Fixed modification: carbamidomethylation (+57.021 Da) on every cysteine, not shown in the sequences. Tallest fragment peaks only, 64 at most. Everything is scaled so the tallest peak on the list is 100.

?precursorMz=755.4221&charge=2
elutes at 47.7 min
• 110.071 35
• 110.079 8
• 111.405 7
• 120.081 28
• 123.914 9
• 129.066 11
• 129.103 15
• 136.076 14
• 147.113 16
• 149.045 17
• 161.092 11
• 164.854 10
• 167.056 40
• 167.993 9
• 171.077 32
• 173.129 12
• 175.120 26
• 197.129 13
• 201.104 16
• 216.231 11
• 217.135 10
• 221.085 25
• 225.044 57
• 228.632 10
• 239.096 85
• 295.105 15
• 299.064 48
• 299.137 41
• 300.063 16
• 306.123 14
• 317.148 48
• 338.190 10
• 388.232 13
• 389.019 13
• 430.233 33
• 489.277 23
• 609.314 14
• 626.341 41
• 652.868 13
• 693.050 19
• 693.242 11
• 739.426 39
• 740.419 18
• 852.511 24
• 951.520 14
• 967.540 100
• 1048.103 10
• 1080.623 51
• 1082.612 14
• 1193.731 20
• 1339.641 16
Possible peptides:
1. STQLIDIIHTAAAR (0.99)
Theoretical neutral mass: 1508.8311 Da; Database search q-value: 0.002; Protein match: Testis-expressed protein 10 (TEX10, Q9NXF1); Neutral mass: 1508.830 Da; Residues the ladder does not order: S1-Q3
Peak annotations:
• 110.071 35 immonium H
• 110.079 8 n/a
• 111.405 7 n/a
• 120.081 28 n/a
• 123.914 9 n/a
• 129.066 11 n/a
• 129.103 15 n/a
• 136.076 14 n/a
• 147.113 16 n/a
• 149.045 17 n/a
• 161.092 11 a2
• 164.854 10 n/a
• 167.056 40 n/a
• 167.993 9 n/a
• 171.077 32 b2-18
• 173.129 12 n/a
• 175.120 26 y1
• 197.129 13 n/a
• 201.104 16 n/a
• 216.231 11 n/a
• 217.135 10 n/a
• 221.085 25 n/a
• 225.044 57 n/a
• 228.632 10 n/a
• 239.096 85 n/a
• 295.105 15 n/a
• 299.064 48 n/a
• 299.137 41 b3-18
• 300.063 16 n/a
• 306.123 14 n/a
• 317.148 48 b3
• 338.190 10 n/a
• 388.232 13 y4
• 389.019 13 n/a
• 430.233 33 b4
• 489.277 23 y5
• 609.314 14 y6-17
• 626.341 41 y6
• 652.868 13 y12-17^2
• 693.050 19 n/a
• 693.242 11 n/a
• 739.426 39 y7
• 740.419 18 n/a
• 852.511 24 y8
• 951.520 14 n/a
• 967.540 100 y9
• 1048.103 10 n/a
• 1080.623 51 y10
• 1082.612 14 n/a
• 1193.731 20 n/a
• 1339.641 16 n/a

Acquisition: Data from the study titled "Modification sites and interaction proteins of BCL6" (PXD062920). The sample was prepared from Homo sapiens. Conditions of this sample: material: BCL6 immunocomplex gel band; extract: BCL6 immunoprecipitation, in-gel trypsin digest; treatment: bait: BCL6. Digestion protease: trypsin. Acquisition: HCD on Orbitrap Fusion Lumos.